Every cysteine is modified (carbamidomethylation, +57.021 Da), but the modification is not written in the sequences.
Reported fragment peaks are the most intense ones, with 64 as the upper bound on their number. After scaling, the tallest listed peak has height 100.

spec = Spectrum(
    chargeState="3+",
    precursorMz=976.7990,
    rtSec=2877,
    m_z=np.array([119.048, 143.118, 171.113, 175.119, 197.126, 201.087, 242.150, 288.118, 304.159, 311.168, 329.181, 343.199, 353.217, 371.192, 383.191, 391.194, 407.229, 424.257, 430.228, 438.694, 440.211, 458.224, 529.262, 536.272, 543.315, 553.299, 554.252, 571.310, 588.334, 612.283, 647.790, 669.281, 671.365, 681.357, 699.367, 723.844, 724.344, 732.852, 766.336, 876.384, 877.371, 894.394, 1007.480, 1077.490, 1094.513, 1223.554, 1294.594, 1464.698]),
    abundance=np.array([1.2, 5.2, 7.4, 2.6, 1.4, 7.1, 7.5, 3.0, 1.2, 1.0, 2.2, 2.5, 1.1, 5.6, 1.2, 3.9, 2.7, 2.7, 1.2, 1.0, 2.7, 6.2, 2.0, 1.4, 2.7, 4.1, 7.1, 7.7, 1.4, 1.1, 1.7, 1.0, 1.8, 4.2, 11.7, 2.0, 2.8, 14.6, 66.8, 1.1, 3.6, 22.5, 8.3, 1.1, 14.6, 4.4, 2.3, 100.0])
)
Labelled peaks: 175.119 y1 +R, 304.159 y2 +E, 391.194 y3 +S, 554.252 y4 +Y, 669.281 y5 +D, 766.336 y6 +P, 894.394 y7 +Q, 1007.480 y8 +L, 1094.513 y9 +S, 1223.554 y10 +E, 612.283 y10^2, 1294.594 y11 +A, 1464.698 y13 +GL, 732.852 y13^2, 876.384 y7-H2O, 877.371 y7-NH3, 438.694 y7-H2O^2, 1077.490 y9-NH3, 724.344 y13-NH3^2, 143.118 internal GL-CO, 171.113 internal GL, 201.087 internal AE, 242.150 internal LQ, 288.118 internal AES, 329.181 internal SLQ, 371.192 internal GLAE, 458.224 internal ESLQ
Candidate: (+43.01)-YHGNFSAWSGVSKGLAESLQPDYSER, 0.90
Chemical formula: C129H186N36O43
Calculated monoisotopic mass: 2927.3474 Da
Precursor error: +9.5 ppm
Matched intensity: 84%
Protein: Cytokine receptor common subunit gamma (IL2RG, P31785)
Location: 303-328
Taxon: Homo sapiens
Measured neutral mass: 2927.375 Da
Order not shown by the fragments: Y1-K13, G14-L15

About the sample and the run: Sample organism: Homo sapiens. Sample details: extract: K-GG peptide immunoprecipitation; treatment: none. Fragmentation was carried out by HCD.